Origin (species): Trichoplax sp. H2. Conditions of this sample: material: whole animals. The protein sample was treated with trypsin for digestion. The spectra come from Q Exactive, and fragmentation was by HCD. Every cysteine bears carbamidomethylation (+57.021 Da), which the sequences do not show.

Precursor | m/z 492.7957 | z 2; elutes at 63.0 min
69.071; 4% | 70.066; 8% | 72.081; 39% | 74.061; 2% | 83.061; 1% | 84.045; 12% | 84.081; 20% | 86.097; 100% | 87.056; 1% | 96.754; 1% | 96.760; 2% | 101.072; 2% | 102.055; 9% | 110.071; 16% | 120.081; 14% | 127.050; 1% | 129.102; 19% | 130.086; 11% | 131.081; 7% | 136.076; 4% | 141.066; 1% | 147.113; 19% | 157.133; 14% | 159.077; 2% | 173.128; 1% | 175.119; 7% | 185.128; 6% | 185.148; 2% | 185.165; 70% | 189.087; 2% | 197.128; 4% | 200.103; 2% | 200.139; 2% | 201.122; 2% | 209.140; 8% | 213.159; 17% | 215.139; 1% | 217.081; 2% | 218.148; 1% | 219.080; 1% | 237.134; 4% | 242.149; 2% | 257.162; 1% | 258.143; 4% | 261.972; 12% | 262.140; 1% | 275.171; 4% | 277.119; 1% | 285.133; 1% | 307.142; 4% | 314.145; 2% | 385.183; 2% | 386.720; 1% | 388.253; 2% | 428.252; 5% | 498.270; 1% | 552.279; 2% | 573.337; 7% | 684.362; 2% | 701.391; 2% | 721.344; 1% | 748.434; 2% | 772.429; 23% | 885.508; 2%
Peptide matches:
1. VIAQNALQK (prob. 0.99)
Modifications: none; Chemical formula: C43H77N13O13; Calculated monoisotopic mass: 983.5764 Da; Precursor mass error: +0.5 ppm; Bonds covered: 7 of 8; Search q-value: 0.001; Source protein: Nucleolar GTP-binding protein 2 (TRIADDRAFT_27600, B3S265); Protein positions: 92-100; Precursor neutral mass: 983.577 Da; Order not shown by the fragments: N5-A6
Peak assignments:
m/z 86.097: L/I immonium
m/z 185.165: a(2)
m/z 72.081: V immonium
m/z 772.429: y(7)
m/z 84.081: K-17 immonium
m/z 129.102: y(1)-18
m/z 147.113: y(1)
m/z 213.159: b(2)
m/z 157.133: internal IA-28
m/z 84.045: Q-17 immonium
m/z 130.086: y(1)-17
m/z 573.337: y(5)
m/z 185.128: internal IA
m/z 258.143: y(2)-17
m/z 275.171: y(2)
m/z 101.072: Q immonium
m/z 701.391: y(6)
m/z 242.149: internal LQ
m/z 388.253: y(3)
m/z 385.183: internal AQNA
m/z 200.103: internal AQ
m/z 885.508: y(8)
m/z 314.145: internal AQN
m/z 684.362: y(6)-17
m/z 87.056: N immonium
m/z 257.162: y(2)-18
m/z 386.720: y(7)^2+